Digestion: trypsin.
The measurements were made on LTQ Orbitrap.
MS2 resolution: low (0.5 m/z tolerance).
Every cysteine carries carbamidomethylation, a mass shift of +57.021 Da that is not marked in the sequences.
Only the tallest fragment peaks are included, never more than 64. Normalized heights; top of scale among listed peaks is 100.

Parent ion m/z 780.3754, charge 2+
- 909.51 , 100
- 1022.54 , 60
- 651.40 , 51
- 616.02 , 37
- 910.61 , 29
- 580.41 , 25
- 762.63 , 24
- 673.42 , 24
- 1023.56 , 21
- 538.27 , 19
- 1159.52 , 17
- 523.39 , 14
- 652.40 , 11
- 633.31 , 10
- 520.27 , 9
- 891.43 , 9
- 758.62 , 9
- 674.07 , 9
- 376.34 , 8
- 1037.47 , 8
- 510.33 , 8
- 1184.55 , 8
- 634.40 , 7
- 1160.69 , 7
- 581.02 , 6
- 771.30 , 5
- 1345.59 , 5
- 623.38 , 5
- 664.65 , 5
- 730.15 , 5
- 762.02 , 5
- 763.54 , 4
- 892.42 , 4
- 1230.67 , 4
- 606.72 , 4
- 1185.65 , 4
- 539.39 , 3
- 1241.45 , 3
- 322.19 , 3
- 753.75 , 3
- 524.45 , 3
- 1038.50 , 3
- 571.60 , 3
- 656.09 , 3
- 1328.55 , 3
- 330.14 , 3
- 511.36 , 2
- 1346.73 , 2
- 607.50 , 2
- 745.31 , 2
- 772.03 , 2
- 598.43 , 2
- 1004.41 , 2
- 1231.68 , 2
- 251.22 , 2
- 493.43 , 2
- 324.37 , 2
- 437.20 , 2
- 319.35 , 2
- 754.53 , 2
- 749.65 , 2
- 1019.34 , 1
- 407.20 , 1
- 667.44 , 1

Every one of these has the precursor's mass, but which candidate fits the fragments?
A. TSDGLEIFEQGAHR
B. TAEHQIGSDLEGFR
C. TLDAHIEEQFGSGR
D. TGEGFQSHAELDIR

C; TLDAHIEEQFGSGR.

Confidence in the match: firm
Annotated peaks: 376.34 = y4; 523.39 = y5; 1022.54 = y9; 1159.52 = y10; 580.41 = y10^2+; 1230.67 = y11; 616.02 = y11^2+; 1345.59 = y12; 673.42 = y12^2+; 730.15 = y13^2+; 330.14 = b3; 538.27 = b5; 1037.47 = b9; 1184.55 = b10; 1241.45 = b11; 520.27 = b5-H2O; 510.33 = a5; 623.38 = a6; 633.31 = b6-H2O or y6-H2O; 651.40 = y6 or b6; 891.43 = b8-H2O or y8-H2O; 909.51 = y8 or b8; 524.45 = y5 isotope; 539.39 = b5 isotope; 1023.56 = y9 isotope; 1038.50 = b9 isotope; 1160.69 = y10 isotope; 1185.65 = b10 isotope; 1231.68 = y11 isotope; 1346.73 = y12 isotope